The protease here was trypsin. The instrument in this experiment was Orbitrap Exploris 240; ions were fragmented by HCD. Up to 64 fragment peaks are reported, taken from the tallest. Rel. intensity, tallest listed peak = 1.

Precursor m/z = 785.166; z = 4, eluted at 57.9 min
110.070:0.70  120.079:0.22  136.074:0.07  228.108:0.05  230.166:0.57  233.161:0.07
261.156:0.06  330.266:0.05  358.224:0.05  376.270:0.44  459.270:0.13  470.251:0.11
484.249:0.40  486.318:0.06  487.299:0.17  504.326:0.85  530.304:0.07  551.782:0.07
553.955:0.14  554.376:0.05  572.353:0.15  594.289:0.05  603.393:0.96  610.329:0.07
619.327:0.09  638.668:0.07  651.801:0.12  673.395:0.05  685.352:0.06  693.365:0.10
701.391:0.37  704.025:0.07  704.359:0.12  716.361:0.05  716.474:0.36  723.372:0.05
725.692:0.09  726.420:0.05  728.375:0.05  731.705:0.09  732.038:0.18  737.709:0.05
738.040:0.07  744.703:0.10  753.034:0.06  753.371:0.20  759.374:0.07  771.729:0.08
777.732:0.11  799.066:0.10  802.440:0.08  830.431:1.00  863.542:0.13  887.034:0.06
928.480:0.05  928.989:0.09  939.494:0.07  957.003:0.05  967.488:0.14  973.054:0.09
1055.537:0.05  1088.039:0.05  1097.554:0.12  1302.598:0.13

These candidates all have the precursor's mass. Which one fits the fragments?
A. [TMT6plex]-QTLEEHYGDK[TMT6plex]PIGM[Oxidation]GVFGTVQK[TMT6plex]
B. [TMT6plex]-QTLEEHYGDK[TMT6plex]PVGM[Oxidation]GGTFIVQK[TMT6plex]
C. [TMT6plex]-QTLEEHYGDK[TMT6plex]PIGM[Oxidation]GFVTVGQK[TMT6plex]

B.

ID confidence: 0.99
Annotated peaks: {"b_5": 830.431, "y_3": 603.393, "y_2": 504.326, "immonium H": 110.070, "tag ion": 230.166, "y_1": 376.270, "b_6++": 484.249, "b_4": 701.391, "y_4": 716.474, "immonium F": 120.079, "y_2-NH3": 487.299, "b_3": 572.353, "b_10+++": 553.955, "b_6": 967.488, "b_9": 1302.598, "b_2": 459.270, "y_5": 863.542, "b_9++": 651.801, "internal-YGDK[TMT6plex]": 693.365, "b_12++ 13C": 928.989, "b_12+++": 619.327, "a_5": 802.440, "internal-FI-CO": 233.161, "a_6": 939.494, "internal-GDK[TMT6plex]": 530.304, "immonium Y": 136.074, "y_2-H2O": 486.318, "internal-FI": 261.156, "b_12++": 928.480, "a_4": 673.395, "b_13++": 957.003, "internal-K[TMT6plex]PV": 554.376, "b_1": 358.224, "b_8++": 594.289}